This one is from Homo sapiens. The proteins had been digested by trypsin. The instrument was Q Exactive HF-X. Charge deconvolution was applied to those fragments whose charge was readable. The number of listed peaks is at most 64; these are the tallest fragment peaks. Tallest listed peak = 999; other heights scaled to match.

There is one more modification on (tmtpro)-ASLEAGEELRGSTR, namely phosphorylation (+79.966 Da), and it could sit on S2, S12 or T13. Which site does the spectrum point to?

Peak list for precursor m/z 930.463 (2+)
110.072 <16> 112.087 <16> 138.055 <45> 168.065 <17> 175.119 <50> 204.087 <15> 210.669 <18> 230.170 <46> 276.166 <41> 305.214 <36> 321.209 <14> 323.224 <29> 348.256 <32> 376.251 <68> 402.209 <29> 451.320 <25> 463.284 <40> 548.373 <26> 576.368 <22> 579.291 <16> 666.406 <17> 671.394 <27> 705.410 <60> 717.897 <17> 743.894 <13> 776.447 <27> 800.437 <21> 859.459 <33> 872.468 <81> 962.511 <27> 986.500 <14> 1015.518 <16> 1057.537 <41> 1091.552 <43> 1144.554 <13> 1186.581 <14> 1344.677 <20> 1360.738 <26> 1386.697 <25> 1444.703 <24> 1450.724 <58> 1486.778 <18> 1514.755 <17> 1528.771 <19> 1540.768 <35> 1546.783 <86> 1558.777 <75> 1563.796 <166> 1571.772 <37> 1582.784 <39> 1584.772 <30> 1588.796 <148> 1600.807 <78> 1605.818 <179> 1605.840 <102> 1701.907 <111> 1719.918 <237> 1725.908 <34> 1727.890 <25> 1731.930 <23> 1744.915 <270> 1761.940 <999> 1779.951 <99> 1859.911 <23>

The fragment evidence, y2 at 276.166 and b12 at 1584.772, agrees with S12 but not with T13. Putting the modification on S12 matches b2 at 463.284, b4 at 705.410 and b8 at 1091.552; putting it on S2 does not. The location is S12: (tmtpro)-ASLEAGEELRGS(ph)TR.

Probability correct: 99%
Ion assignments:
376.25 → b1
705.41 → b4
175.12 → y1
1091.55 → b8
276.17 → y2
1057.54 → y10-H3PO4
463.28 → b2
305.21 → cleaved tag
348.26 → a1
1584.77 → b12
402.21 → y4-H3PO4
776.45 → b5
671.39 → y6-H3PO4
962.51 → b7
548.37 → a3
1360.74 → b10
1386.70 → y13-H3PO4
1859.91 → precursor
576.37 → b3
800.44 → y7-H3PO4
1486.78 → b12-H3PO4
112.09 → imm. R-NH3
986.50 → y9-H3PO4
1186.58 → y11-H3PO4
743.89 → b12-H3PO4++